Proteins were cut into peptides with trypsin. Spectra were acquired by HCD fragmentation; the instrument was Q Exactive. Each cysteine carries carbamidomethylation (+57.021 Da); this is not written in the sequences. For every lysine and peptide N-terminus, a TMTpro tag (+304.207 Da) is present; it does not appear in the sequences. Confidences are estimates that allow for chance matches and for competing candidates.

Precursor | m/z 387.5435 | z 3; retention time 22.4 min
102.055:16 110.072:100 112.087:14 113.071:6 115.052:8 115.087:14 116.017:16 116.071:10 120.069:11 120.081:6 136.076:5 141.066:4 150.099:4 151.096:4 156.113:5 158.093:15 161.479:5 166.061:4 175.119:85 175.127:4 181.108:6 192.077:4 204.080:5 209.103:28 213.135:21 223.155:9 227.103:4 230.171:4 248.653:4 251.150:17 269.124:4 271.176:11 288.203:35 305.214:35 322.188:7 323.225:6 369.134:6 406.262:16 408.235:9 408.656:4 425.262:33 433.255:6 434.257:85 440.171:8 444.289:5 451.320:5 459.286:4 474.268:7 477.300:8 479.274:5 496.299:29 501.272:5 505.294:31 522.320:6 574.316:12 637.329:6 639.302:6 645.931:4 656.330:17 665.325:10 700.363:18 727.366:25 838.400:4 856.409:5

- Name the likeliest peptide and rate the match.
  1) EACAHLR: near certain, 99%

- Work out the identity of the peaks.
  175.119: y1
288.203: y2
425.262: y3
213.135: y3^2
496.299: y4
248.653: y4^2
656.330: y5
727.366: y6
434.257: b1
505.294: b2
665.325: b3
158.093: y1-NH3
271.176: y2-NH3
408.235: y3-NH3
479.274: y4-NH3
639.302: y5-NH3
406.262: a1
477.300: a2
637.329: a3
181.108: int. AH-CO
209.103: int. AH
223.155: int. HL-CO
251.150: int. HL
322.188: int. AHL
369.134: int. CAH
440.171: int. ACAH
102.055: imm(E)
110.072: imm(H)
112.087: imm(R-NH3)
305.214: cleaved tag

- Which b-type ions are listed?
  b1, b2 and b3.

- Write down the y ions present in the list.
  y1, y2, y3, y4, y5 and y6.

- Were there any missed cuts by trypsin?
  Missed sites: 0.